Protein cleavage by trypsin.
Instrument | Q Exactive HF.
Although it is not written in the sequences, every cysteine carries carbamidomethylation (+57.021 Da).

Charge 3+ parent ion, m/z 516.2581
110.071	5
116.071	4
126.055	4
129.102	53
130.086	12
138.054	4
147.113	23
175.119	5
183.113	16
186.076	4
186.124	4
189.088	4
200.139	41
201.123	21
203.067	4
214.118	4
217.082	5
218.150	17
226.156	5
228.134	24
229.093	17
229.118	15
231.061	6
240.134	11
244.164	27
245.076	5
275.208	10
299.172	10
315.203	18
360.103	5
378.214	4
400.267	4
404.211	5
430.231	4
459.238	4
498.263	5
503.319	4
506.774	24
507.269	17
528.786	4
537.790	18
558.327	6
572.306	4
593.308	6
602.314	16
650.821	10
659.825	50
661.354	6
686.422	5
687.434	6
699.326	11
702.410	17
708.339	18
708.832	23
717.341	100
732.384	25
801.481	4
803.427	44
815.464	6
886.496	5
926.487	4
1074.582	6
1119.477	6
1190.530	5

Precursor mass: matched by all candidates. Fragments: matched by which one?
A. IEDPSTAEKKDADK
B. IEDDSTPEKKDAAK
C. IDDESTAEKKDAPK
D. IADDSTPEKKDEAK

C

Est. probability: 99%
Explained peaks:
717.34: y13++
129.10: y1-H2O
659.83: y12++
244.16: y2
708.83: y13-NH3++
147.11: y1
201.12: a2
708.34: y13-H2O++
537.79: y10++
315.20: y3
602.31: y11++
229.12: b2
130.09: y1-NH3
650.82: y12-H2O++
1074.58: y10
815.46: y7
593.31: y11-H2O++
558.33: y5
231.06: internal DD
360.10: internal DDE
886.50: y8
226.16: y2-H2O
686.42: y6
245.08: internal DE
217.08: internal ES
528.79: y10-H2O++
203.07: internal DD-CO
430.23: y4
189.09: internal ST
Looks chimeric with: NNVGIKGEAK (2+), giving y2 218.15, b2 229.09, y4 404.21, b5 498.26, y7 702.41, y8 801.48